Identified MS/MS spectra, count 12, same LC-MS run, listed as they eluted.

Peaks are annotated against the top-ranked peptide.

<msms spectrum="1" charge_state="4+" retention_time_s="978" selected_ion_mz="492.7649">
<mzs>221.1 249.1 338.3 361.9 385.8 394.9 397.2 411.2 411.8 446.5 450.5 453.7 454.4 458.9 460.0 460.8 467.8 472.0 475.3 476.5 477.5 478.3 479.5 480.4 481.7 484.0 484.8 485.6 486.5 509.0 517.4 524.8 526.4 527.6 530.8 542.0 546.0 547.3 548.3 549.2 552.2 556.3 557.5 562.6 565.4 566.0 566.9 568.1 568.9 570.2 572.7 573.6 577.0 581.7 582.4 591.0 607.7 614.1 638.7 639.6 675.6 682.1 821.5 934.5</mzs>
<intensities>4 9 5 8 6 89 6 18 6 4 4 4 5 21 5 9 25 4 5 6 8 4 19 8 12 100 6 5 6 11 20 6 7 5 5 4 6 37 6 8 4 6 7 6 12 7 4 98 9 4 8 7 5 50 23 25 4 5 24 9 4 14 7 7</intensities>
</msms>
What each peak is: 547.3 -> y6, 394.9 -> y8 2+, 509.0 -> y10 2+, 565.4 -> y11 2+, 568.1 -> y16 3+, 526.4 -> b9 2+, 591.0 -> b10 2+, 249.1 -> b2-H2O, 934.5 -> b8-H2O, 517.4 -> b9-H2O 2+, 581.7 -> b10-H2O 2+, 638.7 -> b11-H2O 2+ or b11-NH3 2+, 548.3 -> y6 13C
Match: EHGMREVIVELKGTGQGK
Confidence: 0.99
Modifications: none | Calculated mass: 1967.0258 Da | Bond coverage: 6 of 17 | Order not shown by the fragments: E1-H2, G3-V7, L11-K12, G13-K18

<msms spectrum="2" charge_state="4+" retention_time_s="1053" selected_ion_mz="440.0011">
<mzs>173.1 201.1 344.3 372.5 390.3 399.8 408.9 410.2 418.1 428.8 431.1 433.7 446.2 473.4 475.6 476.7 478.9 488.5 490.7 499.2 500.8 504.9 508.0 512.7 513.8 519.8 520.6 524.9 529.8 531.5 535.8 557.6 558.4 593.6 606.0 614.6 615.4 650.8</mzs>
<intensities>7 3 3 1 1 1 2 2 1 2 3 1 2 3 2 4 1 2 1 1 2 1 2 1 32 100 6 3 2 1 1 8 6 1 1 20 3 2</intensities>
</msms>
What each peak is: 344.3 -> y6 2+, 473.4 -> y8 2+, 529.8 -> y9 2+, 476.7 -> y12 3+, 519.8 -> y13 3+, 201.1 -> b2, 513.8 -> y13-H2O 3+, 173.1 -> a2
Match: SLEKIQLEEIKPSSR
Confidence: 0.99
Modifications: none | Calculated mass: 1755.9731 Da | Bond coverage: 5 of 14 | Order not shown by the fragments: S1-L2, K4-Q6, I10-R15

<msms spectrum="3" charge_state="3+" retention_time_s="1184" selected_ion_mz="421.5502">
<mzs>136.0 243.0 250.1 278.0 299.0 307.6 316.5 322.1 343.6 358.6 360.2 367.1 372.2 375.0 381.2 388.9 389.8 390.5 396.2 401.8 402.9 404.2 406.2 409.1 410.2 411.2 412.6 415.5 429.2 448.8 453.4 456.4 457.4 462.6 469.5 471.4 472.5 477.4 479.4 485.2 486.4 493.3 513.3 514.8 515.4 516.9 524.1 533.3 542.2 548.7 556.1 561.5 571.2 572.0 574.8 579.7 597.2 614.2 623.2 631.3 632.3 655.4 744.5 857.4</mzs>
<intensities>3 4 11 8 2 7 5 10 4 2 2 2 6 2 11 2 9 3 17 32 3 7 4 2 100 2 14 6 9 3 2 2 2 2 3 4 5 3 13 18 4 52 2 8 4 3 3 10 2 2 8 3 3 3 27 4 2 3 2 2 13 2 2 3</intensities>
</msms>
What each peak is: 322.1 -> y2, 485.2 -> y3, 632.3 -> y4, 857.4 -> y6, 429.2 -> y6 2+, 493.3 -> y7 2+, 574.8 -> y8 2+, 278.0 -> b2, 406.2 -> b3, 631.3 -> b5, 389.8 -> b6 2+, 471.4 -> b7 2+, 250.1 -> a2, 136.0 -> immonium Y, 486.4 -> y3 13C
Match: NYKPQFYFR
Confidence: 0.99
Modifications: none | Calculated mass: 1261.6244 Da | Bond coverage: 6 of 8 | Order not shown by the fragments: P4-Q5, F8-R9

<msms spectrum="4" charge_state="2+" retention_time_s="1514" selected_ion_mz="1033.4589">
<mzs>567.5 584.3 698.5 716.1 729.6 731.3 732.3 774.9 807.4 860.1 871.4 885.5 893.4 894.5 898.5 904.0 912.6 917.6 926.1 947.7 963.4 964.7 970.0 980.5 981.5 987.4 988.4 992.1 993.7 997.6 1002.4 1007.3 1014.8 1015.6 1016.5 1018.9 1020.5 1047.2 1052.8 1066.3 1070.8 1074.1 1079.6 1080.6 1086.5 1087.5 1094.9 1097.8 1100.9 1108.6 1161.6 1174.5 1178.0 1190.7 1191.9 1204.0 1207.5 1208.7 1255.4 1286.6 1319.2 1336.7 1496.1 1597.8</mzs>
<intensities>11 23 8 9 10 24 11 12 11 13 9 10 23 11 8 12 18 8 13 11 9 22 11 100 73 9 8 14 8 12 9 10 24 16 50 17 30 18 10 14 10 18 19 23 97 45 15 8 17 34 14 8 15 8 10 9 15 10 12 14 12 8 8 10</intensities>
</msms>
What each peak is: 893.4 -> y7, 980.5 -> y8, 1079.6 -> y9, 1597.8 -> y13, 584.3 -> b5, 731.3 -> b6, 987.4 -> b8, 1086.5 -> b9, 963.4 -> y8-NH3, 1190.7 -> y10-NH3, 732.3 -> b6 13C, 894.5 -> y7 13C, 981.5 -> y8 13C, 1087.5 -> b9 13C
Match: [-17.0265]-QNQDDFQQVSSNQQNFR
Confidence: 0.90
Modifications: cyclisation to pyroglutamate on the N-terminus | Calculated mass: 2064.8886 Da | Bond coverage: 6 of 16 | Order not shown by the fragments: Q1-D4, S11-R17

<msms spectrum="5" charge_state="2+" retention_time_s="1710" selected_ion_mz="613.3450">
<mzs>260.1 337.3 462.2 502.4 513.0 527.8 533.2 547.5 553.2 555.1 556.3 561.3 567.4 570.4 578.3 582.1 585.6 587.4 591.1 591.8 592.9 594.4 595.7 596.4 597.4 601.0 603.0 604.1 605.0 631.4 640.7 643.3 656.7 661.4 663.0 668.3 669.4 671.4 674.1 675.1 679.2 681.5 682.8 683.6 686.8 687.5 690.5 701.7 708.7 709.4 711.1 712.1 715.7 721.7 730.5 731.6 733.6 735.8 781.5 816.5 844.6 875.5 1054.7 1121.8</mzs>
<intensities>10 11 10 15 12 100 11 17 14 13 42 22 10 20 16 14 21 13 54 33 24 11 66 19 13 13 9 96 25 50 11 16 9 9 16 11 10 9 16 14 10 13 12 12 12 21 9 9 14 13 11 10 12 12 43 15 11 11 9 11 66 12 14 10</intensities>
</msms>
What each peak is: 260.1 -> y2, 502.4 -> y4, 631.4 -> y5, 730.5 -> y6, 844.6 -> y7, 1054.7 -> y9, 527.8 -> y9 2+, 556.3 -> y10 2+, 567.4 -> a6, 604.1 -> prec-H2O 2+, 731.6 -> y6 13C
Match: NGPINVELELK
Confidence: 0.99
Modifications: none | Calculated mass: 1224.6714 Da | Bond coverage: 7 of 10 | Order not shown by the fragments: P3-I4, L8-E9, L10-K11

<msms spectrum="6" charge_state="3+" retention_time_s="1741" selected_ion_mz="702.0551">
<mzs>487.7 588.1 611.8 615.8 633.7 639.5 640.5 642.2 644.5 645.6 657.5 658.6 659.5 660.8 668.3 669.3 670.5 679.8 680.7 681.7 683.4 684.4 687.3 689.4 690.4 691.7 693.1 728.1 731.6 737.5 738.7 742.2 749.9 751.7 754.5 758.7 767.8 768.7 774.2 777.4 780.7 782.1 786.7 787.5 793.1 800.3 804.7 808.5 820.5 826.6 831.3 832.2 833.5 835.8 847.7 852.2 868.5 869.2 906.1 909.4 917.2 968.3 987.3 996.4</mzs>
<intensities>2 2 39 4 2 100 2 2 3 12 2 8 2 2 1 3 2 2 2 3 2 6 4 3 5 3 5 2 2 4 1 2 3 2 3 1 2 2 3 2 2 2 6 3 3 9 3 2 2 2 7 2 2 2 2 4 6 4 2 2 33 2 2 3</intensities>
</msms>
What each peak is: 917.2 -> y17 2+, 611.8 -> y17 3+, 639.5 -> y18-H2O 3+, 645.6 -> b13 2+ or y18 3+
Match: IGTPYVENASVTGIIEKQGK
Confidence: 0.90
Modifications: none | Calculated mass: 2103.1212 Da | Bond coverage: 1 of 19 | Order not shown by the fragments: I1-T3, P4-K20

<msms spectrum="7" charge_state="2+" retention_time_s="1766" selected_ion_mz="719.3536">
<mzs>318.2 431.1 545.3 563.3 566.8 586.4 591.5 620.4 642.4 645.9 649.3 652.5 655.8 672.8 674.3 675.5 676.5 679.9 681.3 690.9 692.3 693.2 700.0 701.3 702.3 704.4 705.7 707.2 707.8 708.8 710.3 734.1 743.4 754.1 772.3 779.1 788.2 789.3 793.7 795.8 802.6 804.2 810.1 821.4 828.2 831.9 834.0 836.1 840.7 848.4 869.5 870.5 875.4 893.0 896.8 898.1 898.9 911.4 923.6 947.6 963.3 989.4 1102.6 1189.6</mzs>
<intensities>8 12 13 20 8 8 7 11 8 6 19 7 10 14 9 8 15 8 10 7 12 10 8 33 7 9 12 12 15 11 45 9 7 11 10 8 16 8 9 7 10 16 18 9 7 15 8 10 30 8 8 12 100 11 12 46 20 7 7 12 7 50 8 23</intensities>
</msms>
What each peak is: 649.3 -> y5, 875.4 -> y7, 989.4 -> y8, 1102.6 -> y9, 1189.6 -> y10, 563.3 -> b5, 586.4 -> y10-H2O 2+, 318.2 -> b3-H2O, 545.3 -> b5-H2O, 642.4 -> b6-H2O, 772.3 -> b7-NH3, 869.5 -> b8-NH3, 710.3 -> prec-H2O 2+
Match: TFSINPEPEFEK
Confidence: 0.90
Modifications: none | Calculated mass: 1436.6824 Da | Bond coverage: 5 of 11 | Order not shown by the fragments: T1-F2, P6-E7, P8-K12

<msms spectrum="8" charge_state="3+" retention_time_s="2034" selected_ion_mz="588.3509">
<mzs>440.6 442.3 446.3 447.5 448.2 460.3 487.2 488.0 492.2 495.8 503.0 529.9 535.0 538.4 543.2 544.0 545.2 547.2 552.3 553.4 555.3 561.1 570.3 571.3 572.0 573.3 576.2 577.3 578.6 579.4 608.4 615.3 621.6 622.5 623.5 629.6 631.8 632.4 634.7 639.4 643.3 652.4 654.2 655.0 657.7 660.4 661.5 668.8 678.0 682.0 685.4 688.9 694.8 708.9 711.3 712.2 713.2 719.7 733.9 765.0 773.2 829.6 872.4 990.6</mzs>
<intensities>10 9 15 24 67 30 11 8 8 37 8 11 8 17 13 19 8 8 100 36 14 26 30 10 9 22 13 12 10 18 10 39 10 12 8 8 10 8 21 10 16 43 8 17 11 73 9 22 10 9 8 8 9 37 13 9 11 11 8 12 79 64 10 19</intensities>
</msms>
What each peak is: 460.3 -> y4, 573.3 -> y5, 660.4 -> y6, 446.3 -> b7 2+, 990.6 -> b8, 495.8 -> b8 2+, 552.3 -> b9 2+, 652.4 -> b11 2+, 708.9 -> b12 2+, 773.2 -> b13 2+, 829.6 -> b14 2+, 442.3 -> y4-H2O, 555.3 -> y5-H2O, 661.5 -> y6 13C
Match: KKLENYDVISLIKIS
Confidence: 0.99
Modifications: none | Calculated mass: 1762.0240 Da | Bond coverage: 8 of 14 | Order not shown by the fragments: K1-D7

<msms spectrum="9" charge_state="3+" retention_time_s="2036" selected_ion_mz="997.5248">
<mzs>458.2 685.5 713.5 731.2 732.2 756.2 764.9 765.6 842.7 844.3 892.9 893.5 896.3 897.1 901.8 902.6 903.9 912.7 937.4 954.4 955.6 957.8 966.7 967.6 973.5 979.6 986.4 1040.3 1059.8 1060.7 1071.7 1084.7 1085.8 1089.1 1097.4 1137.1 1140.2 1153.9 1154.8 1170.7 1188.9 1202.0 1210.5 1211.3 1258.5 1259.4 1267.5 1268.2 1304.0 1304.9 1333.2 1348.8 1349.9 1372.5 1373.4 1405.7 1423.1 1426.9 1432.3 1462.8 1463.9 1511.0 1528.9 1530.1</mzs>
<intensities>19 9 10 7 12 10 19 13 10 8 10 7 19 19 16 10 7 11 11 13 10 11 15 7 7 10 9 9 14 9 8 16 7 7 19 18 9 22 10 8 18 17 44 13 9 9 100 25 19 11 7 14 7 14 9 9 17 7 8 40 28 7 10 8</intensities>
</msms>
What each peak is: 458.2 -> y4, 685.5 -> y6, 912.7 -> y8, 1059.8 -> y9, 1188.9 -> y10, 1304.0 -> y11, 1528.9 -> y13, 764.9 -> y13 2+, 903.9 -> y15 2+, 954.4 -> y16 2+, 713.5 -> b6, 842.7 -> b7, 1084.7 -> b9, 1348.8 -> b11, 1462.8 -> b12, 732.2 -> b12 2+, 966.7 -> b16 2+, 1040.3 -> b17 2+, 1097.4 -> b18 2+, 1153.9 -> b19 2+, 1210.5 -> b20 2+, 1267.5 -> b21 2+, 1372.5 -> b23 2+, 1423.1 -> b24 2+, 1170.7 -> y10-H2O, 1511.0 -> y13-H2O, 1258.5 -> b21-H2O 2+, 1060.7 -> y9 13C, 1085.8 -> b9 13C, 1304.9 -> y11 13C, 1349.9 -> b11 13C, 1463.9 -> b12 13C, 1530.1 -> y13 13C
Match: AVRKEEELETYNPKDEFNILNPLTK
Confidence: 0.99
Modifications: none | Calculated mass: 2989.5397 Da | Bond coverage: 16 of 24 | Order not shown by the fragments: A1-E6, L8-E9, P13-K14, P22-L23

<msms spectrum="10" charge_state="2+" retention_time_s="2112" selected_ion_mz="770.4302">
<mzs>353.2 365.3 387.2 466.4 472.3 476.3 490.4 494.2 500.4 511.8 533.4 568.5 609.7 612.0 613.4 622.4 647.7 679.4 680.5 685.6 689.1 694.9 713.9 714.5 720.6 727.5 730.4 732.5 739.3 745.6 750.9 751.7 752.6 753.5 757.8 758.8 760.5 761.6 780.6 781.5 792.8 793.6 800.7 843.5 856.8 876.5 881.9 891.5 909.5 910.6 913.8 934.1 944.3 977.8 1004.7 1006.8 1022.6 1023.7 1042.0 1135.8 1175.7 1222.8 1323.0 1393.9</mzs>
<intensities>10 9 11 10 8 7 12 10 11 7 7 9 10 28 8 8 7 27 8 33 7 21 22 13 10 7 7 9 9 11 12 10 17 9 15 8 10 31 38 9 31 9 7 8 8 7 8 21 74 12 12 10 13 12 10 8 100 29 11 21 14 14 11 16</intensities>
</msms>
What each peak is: 365.3 -> y3, 494.2 -> y4, 622.4 -> y5, 679.4 -> y6, 780.6 -> y7, 909.5 -> y8, 1022.6 -> y9, 511.8 -> y9 2+, 1135.8 -> y10, 568.5 -> y10 2+, 1222.8 -> y11, 612.0 -> y11 2+, 685.6 -> y12 2+, 760.5 -> b7, 1175.7 -> b11, 1393.9 -> b13, 476.3 -> y4-H2O, 891.5 -> y8-H2O, 387.2 -> b4-H2O, 500.4 -> b5-H2O, 613.4 -> b6-H2O, 843.5 -> b8-H2O, 490.4 -> a5, 732.5 -> a7, 761.6 -> prec-H2O 2+, 680.5 -> y6 13C, 781.5 -> y7 13C, 910.6 -> y8 13C, 1023.7 -> y9 13C
Match: LGFSILETGKEFAK
Confidence: 0.99
Modifications: none | Calculated mass: 1538.8344 Da | Bond coverage: 11 of 13 | Order not shown by the fragments: L1-G2, F12-A13

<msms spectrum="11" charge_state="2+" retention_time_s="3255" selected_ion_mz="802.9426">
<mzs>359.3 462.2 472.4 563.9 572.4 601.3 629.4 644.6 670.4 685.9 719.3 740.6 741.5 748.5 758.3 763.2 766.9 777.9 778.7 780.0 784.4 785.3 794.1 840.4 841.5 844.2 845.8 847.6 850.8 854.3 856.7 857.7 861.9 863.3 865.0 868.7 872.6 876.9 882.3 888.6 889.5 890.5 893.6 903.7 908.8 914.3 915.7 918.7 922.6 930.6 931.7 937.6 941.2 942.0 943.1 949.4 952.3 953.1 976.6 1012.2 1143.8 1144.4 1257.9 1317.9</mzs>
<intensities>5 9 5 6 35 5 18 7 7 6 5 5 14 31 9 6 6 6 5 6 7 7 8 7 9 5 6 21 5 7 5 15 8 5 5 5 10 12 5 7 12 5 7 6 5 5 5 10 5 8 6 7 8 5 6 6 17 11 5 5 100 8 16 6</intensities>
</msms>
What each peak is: 359.3 -> y3, 472.4 -> y4, 601.3 -> y5, 748.5 -> y6, 847.6 -> y7, 918.7 -> y8, 1143.8 -> y10, 572.4 -> y10 2+, 1257.9 -> y11, 629.4 -> y11 2+, 462.2 -> b4, 758.3 -> b7, 857.7 -> b8, 1317.9 -> b12, 670.4 -> b6-NH3, 740.6 -> b7-H2O, 741.5 -> b7-NH3, 976.6 -> a9, 794.1 -> prec-H2O 2+
Match: AYLNPQAVFELALR
Confidence: 0.99
Modifications: none | Calculated mass: 1603.8722 Da | Bond coverage: 9 of 13 | Order not shown by the fragments: A1-L3, P5-Q6, L13-R14

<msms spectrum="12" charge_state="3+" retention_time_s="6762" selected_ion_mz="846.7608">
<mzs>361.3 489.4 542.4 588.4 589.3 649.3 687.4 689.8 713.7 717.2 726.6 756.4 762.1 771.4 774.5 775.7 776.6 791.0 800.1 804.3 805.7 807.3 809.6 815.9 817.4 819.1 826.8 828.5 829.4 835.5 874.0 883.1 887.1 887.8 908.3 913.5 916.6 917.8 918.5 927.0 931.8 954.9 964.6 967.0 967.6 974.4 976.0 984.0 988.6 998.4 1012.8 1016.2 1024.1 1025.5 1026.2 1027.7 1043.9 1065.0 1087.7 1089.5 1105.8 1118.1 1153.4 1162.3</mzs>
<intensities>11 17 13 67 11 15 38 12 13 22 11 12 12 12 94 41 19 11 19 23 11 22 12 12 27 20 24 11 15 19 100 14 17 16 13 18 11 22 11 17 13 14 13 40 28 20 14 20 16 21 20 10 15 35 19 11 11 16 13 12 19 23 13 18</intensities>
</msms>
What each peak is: 361.3 -> y3, 489.4 -> y4, 588.4 -> y5, 687.4 -> y6, 774.5 -> y7, 1087.7 -> y10, 1105.8 -> y20 2+, 1162.3 -> y21 2+, 726.6 -> b13 2+, 826.8 -> b15 2+, 883.1 -> b16 2+, 976.0 -> b18 2+, 1025.5 -> b19 2+, 1118.1 -> b21 2+, 756.4 -> y7-H2O, 874.0 -> b16-H2O 2+, 967.0 -> b18-H2O 2+, 988.6 -> y9 or y18 2+, 589.3 -> y5 13C
Match: SQIFSTAEDNQTEVTISVVQGER
Confidence: 0.90
Modifications: none | Calculated mass: 2537.2245 Da | Bond coverage: 10 of 22 | Order not shown by the fragments: S1-Q2, F4-E13, V14-T15, E22-R23

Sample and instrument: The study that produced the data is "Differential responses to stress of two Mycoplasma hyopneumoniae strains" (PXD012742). Organisms in this study: Mesomycoplasma hyopneumoniae J and Mesomycoplasma hyopneumoniae 7448. The study compares proteome responses to heat and oxidative stress between a pathogenic (7448) and a non-pathogenic (J) strain of Mycoplasma hyopneumoniae. Cultures of each strain were grown under control or stress conditions, with biological replicates each analysed twice by LC-MS/MS. Recorded for this sample: strain: 7448; treatment: control (no stress). Peptides were produced with trypsin as the protease. Recorded with CID fragmentation (instrument: LTQ Orbitrap Elite). Fragment tolerance: 0.5 m/z.